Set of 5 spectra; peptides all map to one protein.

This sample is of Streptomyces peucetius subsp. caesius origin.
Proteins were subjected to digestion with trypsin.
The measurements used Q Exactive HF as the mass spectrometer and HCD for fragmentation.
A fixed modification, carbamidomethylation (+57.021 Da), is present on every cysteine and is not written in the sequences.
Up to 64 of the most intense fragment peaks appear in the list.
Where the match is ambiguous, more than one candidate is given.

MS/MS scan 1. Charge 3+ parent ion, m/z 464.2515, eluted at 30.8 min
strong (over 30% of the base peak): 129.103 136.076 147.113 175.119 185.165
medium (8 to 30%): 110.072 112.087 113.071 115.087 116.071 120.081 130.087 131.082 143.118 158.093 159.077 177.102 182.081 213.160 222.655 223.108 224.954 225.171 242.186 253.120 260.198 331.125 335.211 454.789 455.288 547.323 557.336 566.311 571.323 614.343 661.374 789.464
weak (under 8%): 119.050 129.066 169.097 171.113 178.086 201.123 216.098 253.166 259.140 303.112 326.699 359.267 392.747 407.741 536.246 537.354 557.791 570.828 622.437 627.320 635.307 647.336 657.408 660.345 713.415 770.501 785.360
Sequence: ASTNDLKNGMVLK, probability 0.99
Annotation: 129.10 [y1-H2O] | 130.09 [y1-NH3] | 131.08 [a2] | 147.11 [y1] | 159.08 [b2] | 242.19 [y2-H2O] | 260.20 [y2] | 303.11 [NGM internal] | 331.13 [TND internal] | 359.27 [y3] | 547.32 [y5] | 557.79 [y10-NH3++] | 566.31 [y10++] | 660.35 [y12++] | 661.37 [y6] | 789.46 [y7]

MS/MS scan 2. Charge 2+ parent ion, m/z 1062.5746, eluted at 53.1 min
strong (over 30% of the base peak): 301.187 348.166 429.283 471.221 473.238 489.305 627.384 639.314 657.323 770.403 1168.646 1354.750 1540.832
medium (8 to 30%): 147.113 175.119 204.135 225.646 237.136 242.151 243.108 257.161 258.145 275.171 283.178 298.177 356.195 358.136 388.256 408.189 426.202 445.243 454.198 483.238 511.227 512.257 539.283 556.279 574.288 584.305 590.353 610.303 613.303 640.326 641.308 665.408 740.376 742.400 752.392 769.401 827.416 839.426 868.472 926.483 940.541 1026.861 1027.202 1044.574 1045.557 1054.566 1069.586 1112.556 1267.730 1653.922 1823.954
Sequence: LDGGQLWSVVEFQHVKPGK, probability 0.90
Annotation: 147.11 [y1] | 204.14 [y2] | 243.11 [GGQ internal] | 258.15 [a3] | 283.18 [y3-H2O] | 301.19 [y3] | 356.20 [GGQL internal] | 358.14 [DGGQ internal] | 429.28 [y4] | 454.20 [b5-NH3] | 471.22 [b5] | 584.31 [b6] | 665.41 [y6] | 839.43 [b15-H2O++] | 940.54 [y8] | 1069.59 [y9] | 1168.65 [y10] | 1267.73 [y11] | 1354.75 [y12] | 1540.83 [y13] | 1653.92 [y14] | 1823.95 [b16]

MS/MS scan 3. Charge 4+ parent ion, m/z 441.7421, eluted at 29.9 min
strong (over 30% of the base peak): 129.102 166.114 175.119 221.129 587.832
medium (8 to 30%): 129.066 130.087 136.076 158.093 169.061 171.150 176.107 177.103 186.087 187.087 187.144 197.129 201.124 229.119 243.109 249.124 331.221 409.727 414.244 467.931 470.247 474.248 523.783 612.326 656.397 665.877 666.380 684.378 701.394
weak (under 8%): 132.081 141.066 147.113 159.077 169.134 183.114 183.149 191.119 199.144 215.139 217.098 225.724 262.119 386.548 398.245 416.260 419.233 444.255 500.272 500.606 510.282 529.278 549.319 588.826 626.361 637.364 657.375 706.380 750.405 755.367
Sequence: TFNAGVKVETATVDRR, probability 0.99
Annotation: 129.07 [AG internal] | 158.09 [y1-NH3] | 166.11 [y2++] | 175.12 [y1] | 183.11 [TV-H2O internal] | 186.09 [NA internal] | 201.12 [TV internal] | 221.13 [a2] | 229.12 [VE internal] | 243.11 [NAG internal] | 249.12 [b2] | 262.12 [FN internal] | 331.22 [y2] | 409.73 [y7++] | 444.26 [y12+++] | 467.93 [y13+++] | 474.25 [y8++] | 523.78 [y9++] | 587.83 [y10++] | 637.36 [y11++] | 665.88 [y12++] | 666.38 [y12++ iso1] | 701.39 [y13++]

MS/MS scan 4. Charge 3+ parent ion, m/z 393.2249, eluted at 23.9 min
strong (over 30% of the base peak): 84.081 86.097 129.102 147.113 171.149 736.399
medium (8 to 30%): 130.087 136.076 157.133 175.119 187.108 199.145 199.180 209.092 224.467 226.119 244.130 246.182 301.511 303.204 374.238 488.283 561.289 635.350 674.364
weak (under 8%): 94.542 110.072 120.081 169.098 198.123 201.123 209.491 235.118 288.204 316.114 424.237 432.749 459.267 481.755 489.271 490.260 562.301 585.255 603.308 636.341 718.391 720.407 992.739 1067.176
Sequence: VVDKTFNAGVK, probability 0.99
Annotation: 84.08 [Imm-K-NH3] | 120.08 [Imm-F] | 129.10 [y1-H2O] | 130.09 [y1-NH3] | 147.11 [y1] | 171.15 [a2] | 199.15 [b2] | 246.18 [y2] | 303.20 [y3] | 374.24 [y4] | 424.24 [y8-NH3++] | 432.75 [y8++] | 481.76 [y9-NH3++] | 488.28 [y5] | 490.26 [y9++] | 635.35 [y6] | 718.39 [y7-H2O] | 736.40 [y7]

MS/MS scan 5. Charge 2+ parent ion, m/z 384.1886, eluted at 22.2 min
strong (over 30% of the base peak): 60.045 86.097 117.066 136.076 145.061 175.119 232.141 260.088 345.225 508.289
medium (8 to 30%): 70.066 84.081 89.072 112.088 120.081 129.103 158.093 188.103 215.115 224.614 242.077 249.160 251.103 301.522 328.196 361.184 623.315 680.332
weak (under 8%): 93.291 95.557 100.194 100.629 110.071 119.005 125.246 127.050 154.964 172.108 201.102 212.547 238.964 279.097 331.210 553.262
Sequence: SGDYLGR, probability 0.99
Annotation: 60.05 [a1] | 86.10 [Imm-L/I] | 112.09 [Imm-R-NH3] | 117.07 [a2] | 127.05 [b2-H2O] | 136.08 [Imm-Y] | 145.06 [b2] | 158.09 [y1-NH3] | 175.12 [y1] | 215.12 [y2-NH3] | 232.14 [y2] | 242.08 [b3-H2O] | 251.10 [DY-CO internal] | 260.09 [b3] | 279.10 [DY internal] | 328.20 [y3-NH3] | 345.23 [y3] | 508.29 [y4] | 623.32 [y5] | 680.33 [y6]

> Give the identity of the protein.
Elongation factor P (efp, A0ABY6I264).

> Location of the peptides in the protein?
ASTNDLKNGMVLK (2-14), LDGGQLWSVVEFQHVKPGK (15-33), VVDKTFNAGVK (50-60), TFNAGVKVETATVDRR (54-69), SGDYLGR (179-185).

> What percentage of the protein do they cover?
Coverage by residue: 59 of 188 (31%).